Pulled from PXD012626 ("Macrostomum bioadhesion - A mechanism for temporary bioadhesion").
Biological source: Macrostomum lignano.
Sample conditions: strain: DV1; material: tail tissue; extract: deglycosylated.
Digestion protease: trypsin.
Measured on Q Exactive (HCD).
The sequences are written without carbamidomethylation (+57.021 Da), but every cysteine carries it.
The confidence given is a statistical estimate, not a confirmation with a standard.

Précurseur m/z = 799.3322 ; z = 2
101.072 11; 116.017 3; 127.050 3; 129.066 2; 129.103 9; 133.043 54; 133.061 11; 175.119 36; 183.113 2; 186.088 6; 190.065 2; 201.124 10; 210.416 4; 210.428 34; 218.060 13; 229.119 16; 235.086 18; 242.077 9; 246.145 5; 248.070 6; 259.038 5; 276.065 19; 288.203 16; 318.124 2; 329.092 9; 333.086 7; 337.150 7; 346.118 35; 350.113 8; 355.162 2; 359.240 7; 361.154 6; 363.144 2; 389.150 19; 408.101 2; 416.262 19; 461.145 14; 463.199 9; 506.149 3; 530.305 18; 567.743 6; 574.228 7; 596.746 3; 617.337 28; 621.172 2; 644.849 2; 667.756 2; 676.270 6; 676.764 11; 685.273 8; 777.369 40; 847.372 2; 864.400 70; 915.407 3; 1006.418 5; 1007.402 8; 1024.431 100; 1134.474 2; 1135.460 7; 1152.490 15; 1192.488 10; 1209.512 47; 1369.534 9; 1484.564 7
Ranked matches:
1. IDCGQCSCSNGALR, probability 99%
Calculated monoisotopic mass: 1596.6443 Da
Error: +3.5 ppm
Intensity explained: 82%
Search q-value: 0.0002
Order not fixed by the main ion series: none
Fragment assignments:
mz,ion
1024.431,y9+
864.400,y8+
133.043,immonium C(cam)
1209.512,y11+
777.369,y7+
175.119,y1+
346.118,int. CGQ
617.337,y6+
389.150,b3+
416.262,y4+
276.065,int. DC
530.305,y5+
229.119,b2+
288.203,y2+
1152.490,y10+
461.145,int. DCGQ
218.060,int. CG
676.764,y12-NH3++
101.072,immonium Q
201.124,a2+
1192.488,y11-NH3+
1369.534,y12+
685.273,y12++
1007.402,y9-NH3+
1484.564,y13+
1135.460,y10-NH3+
359.240,y3+
333.086,int. DCG
574.228,b5+
186.088,int. GQ
361.154,a3+
676.270,y12-H2O++
567.743,y10-H2O++
248.070,int. CS
1006.418,y9-H2O+
596.746,y11-NH3++
506.149,int. CGQC
1134.474,y10-H2O+
129.066,int. GA
190.065,int. CG-CO
408.101,int. CSC
847.372,y8-NH3+